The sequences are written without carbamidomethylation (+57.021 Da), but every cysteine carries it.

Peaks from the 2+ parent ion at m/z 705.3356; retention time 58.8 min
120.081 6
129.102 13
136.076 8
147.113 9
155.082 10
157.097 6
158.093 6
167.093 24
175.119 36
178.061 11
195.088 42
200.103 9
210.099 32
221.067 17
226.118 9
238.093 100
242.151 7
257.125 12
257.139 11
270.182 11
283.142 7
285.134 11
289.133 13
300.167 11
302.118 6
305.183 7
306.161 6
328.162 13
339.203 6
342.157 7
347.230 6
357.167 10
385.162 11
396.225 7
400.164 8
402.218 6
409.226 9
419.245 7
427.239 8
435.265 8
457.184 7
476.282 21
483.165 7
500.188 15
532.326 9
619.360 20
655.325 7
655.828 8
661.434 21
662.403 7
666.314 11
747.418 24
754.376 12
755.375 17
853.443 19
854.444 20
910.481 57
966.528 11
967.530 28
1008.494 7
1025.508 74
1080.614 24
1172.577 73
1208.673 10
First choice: (+43.01)-GHFDYQSLLMR (99%)
PTMs: carbamylation on the N-terminus; Formula: C62H92N18O18S; Theoretical neutral mass: 1408.6558 Da; Error: +0.6 ppm; Explained intensity: 53%; Protein match: Ubiquitin-conjugating enzyme E2 Z (UBE2Z, Q9H832); Position in protein: 306-316; Observed mass: 1408.657 Da; Stretches of unproven order: none
Ions assigned:
- 120.081: immonium F
- 136.076: immonium Y
- 158.093: y1-NH3
- 175.119: y1
- 210.099: a2
- 238.093: b2
- 257.139: internal HF-CO
- 285.134: internal HF
- 289.133: y2-NH3
- 306.161: y2
- 357.167: a3
- 385.162: b3
- 400.164: internal HFD
- 402.218: y3-NH3
- 419.245: y3
- 500.188: b4
- 532.326: y4
- 619.360: y5
- 655.325: y10²⁺
- 655.828: y10²⁺ isotope
- 747.418: y6
- 910.481: y7
- 1025.508: y8
- 1172.577: y9

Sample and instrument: The analysed material came from Homo sapiens. Recorded for this sample: clinical group: histologically normal; time: adult; material: monocytes; extract: basic reversed-phase peptide fractionation; method: basic reversed-phase fractionation, LTQ Orbitrap Elite; fraction: 20. Protease used: trypsin. The fragments were produced by HCD.